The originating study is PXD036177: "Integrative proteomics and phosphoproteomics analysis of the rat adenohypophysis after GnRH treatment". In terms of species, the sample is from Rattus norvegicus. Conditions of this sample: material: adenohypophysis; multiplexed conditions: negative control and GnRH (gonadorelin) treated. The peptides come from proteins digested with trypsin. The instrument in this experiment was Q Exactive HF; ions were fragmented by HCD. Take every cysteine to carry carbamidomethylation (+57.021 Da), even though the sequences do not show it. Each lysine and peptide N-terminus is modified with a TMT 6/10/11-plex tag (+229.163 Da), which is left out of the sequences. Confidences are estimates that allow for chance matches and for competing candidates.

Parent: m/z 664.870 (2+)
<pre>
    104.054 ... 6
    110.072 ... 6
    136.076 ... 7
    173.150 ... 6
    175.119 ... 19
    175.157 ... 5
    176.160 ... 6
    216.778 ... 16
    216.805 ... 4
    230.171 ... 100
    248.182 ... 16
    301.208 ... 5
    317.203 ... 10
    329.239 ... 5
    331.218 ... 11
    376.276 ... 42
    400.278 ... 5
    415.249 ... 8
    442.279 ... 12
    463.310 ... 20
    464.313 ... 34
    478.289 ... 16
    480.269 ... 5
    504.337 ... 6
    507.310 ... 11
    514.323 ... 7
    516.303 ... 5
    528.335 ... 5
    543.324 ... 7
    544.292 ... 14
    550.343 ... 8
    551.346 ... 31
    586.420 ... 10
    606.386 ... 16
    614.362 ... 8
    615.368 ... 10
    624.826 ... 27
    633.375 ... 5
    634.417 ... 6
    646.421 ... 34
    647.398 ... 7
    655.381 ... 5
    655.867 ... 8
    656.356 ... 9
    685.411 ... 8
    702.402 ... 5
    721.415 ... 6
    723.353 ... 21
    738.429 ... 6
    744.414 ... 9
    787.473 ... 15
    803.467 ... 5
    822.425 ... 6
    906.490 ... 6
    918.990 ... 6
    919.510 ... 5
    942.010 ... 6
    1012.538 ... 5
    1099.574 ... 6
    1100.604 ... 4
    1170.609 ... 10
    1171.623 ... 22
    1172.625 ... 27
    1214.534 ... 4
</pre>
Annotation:
y1	376.276
y3	606.386
y4	721.415
y6	1012.538
b1	317.203
b2	480.269
b4	723.353
b5	822.425
prec-H2O++	655.867
prec-NH3++	656.356
immonium M	104.054
immonium Y	136.076
whole tag	230.171
Shortlist:
1. SYQDVMK [99%]
Mods: only the fixed ones | Formula: C53[13C]8H99N11[15N]2O17S | Monoisotopic mass: 1327.7212 Da | Matched intensity: 31% | Cleavages seen: 6 of 6 | Residues whose order the peaks leave open: none